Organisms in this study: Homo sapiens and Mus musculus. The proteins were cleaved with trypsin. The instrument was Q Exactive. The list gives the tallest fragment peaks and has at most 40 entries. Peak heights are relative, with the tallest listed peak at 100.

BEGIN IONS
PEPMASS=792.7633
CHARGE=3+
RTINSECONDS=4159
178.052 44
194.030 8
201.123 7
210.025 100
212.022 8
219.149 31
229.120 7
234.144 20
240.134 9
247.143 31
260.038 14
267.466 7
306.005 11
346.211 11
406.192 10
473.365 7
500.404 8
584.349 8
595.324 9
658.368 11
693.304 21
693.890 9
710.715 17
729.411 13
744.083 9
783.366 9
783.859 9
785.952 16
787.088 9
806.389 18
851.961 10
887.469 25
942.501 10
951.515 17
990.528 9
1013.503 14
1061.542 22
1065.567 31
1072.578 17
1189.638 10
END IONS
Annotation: 201.123: int(IS), 219.149: a2, 229.120: int(VE), 234.144: y2, 247.143: b2, 346.211: b3, 406.192: y4, 595.324: y12²⁺, 658.368: b11²⁺, 693.304: y7, 693.890: b12²⁺, 710.715: y20³⁺, 729.411: b13²⁺, 785.952: b14²⁺, 787.088: prec-NH3³⁺, 806.389: y8, 887.469: y17²⁺, 951.515: y18²⁺, 1061.542: y11, 1065.567: y20²⁺, 1189.638: y12
Likeliest peptide: FVVEKAEQQKKAAIISAEGDSK
Probability: 99%
PTMs: none
Chemical formula: C104H174N28O35
Precursor error: -0.7 ppm
Share of listed intensity explained: 53%
Bonds covered: 12 of 21
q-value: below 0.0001
Observed mass: 2375.268 Da